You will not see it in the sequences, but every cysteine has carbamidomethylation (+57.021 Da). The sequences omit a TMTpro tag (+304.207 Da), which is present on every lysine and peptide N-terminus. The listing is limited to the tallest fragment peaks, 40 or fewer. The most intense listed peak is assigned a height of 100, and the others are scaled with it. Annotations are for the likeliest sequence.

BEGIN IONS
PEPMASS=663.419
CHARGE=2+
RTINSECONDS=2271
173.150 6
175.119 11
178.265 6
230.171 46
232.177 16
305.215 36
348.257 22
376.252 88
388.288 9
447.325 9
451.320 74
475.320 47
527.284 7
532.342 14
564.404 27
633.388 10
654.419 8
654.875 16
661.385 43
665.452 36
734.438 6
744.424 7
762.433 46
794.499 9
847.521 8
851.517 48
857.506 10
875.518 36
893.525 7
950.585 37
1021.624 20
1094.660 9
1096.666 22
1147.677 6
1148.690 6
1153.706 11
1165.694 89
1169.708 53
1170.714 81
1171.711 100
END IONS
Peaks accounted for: 451.320 y1 +K, 564.404 y2 +L, 665.452 y3 +T, 794.499 y4 +E, 851.517 y5 +G, 950.585 y6 +V, 376.252 b1 +A, 475.320 b2 +V, 532.342 b3 +G, 661.385 b4 +E, 762.433 b5 +T, 875.518 b6 +L, 744.424 b5-H2O, 857.506 b6-H2O, 348.257 a1, 447.325 a2, 633.388 a4, 734.438 a5, 847.521 a6, 654.419 precursor-H2O^2+, 305.215 tag ion
Top candidate: AVGETLK (confidence 99%)
Mods: only the fixed ones
Chemical formula: C47[13C]14H106N10[15N]4O17
Monoisotopic mass: 1324.8211 Da
Bonds covered: 6 of 6
Organism: Mus musculus
Measured neutral mass: 1324.823 Da
Order not fixed by the main ion series: none

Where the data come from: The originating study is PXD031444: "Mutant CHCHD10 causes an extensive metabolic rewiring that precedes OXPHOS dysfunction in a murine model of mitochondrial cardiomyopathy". The sample was taken from Mus musculus. Experimental condition: material: heart. Protease used: trypsin. Measured on Orbitrap Fusion Lumos (HCD).